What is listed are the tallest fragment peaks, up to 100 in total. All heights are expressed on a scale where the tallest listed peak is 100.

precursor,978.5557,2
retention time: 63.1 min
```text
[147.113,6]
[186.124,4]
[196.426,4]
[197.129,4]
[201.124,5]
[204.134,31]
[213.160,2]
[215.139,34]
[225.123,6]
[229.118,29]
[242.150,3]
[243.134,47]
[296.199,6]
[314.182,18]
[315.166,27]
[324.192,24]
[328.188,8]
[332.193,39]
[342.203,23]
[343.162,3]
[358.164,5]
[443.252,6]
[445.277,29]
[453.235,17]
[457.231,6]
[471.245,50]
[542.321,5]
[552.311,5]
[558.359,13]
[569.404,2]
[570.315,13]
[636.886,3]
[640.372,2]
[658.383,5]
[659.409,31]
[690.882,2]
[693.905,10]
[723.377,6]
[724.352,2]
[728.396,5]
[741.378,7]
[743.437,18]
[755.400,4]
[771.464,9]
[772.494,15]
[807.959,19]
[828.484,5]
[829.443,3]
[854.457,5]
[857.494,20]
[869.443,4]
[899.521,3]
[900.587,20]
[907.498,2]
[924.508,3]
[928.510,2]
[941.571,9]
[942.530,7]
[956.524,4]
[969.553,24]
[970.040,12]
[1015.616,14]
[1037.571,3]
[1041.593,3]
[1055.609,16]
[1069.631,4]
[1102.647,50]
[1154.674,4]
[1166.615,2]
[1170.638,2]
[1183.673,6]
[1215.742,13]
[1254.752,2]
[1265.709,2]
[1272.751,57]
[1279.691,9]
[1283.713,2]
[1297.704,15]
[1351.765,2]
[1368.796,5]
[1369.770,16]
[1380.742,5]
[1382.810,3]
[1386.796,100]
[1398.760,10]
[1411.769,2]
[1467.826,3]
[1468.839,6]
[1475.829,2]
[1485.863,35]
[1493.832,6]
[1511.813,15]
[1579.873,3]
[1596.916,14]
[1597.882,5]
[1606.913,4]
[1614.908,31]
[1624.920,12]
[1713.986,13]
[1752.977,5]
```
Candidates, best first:
1. EIVEVNGLSDKITLIQGK: secure
Formula: C86H150N22O29
Monoisotopic mass: 1955.0939 Da
Precursor error: +1.5 ppm
Matched intensity: 86%
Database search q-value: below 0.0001
Protein match: type I protein arginine methyltransferase (SMACR_05186, A0A8S8ZTW4)
Taxon: Sordaria macrospora
Observed mass: 1955.097 Da
Stretches of unproven order: E1-I2
Ions assigned:
y1: 147.11
y2: 204.13
y3: 332.19
y4: 445.28
y5: 558.36
y6: 659.41
y7: 772.49
y8: 900.59
y9: 1015.62
y10: 1102.65
y11: 1215.74
y12: 1272.75
y12^2: 636.89
y13: 1386.80
y13^2: 693.91
y14: 1485.86
y14^2: 743.44
y15: 1614.91
y15^2: 807.96
y16: 1713.99
y16^2: 857.49
b2: 243.13
b3: 342.20
b4: 471.25
b5: 570.32
b7: 741.38
b8: 854.46
b12: 1297.70
b13: 1398.76
b15: 1624.92
b16: 1752.98
y2-H2O: 186.12
y3-H2O: 314.18
y3-NH3: 315.17
y12-H2O: 1254.75
y13-H2O: 1368.80
y13-NH3: 1369.77
y14-NH3: 1468.84
y15-NH3: 1597.88
b2-H2O: 225.12
b3-H2O: 324.19
b4-H2O: 453.24
b7-NH3: 724.35
b11-H2O: 1166.62
b12-H2O: 1279.69
b13-H2O: 1380.74
b14-H2O: 1493.83
b15-H2O: 1606.91
a2: 215.14
a4: 443.25
a5: 542.32
a15: 1596.92
prec-H2O^2: 969.55
prec-NH3^2: 970.04
internal LS: 201.12
internal IV: 213.16
internal VE: 229.12
internal IQ: 242.15
internal VEV: 328.19
internal EVN: 343.16

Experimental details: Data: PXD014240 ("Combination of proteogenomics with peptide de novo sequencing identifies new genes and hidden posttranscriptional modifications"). Organism: Sordaria macrospora. Sample details: strain: R19027 (wild type); genotype: wild type; genome: PRJNA391581; material: mycelium; time: 7 days; medium: BMM liquid medium; method: trypsin digestion, pH 8. Enzyme: trypsin.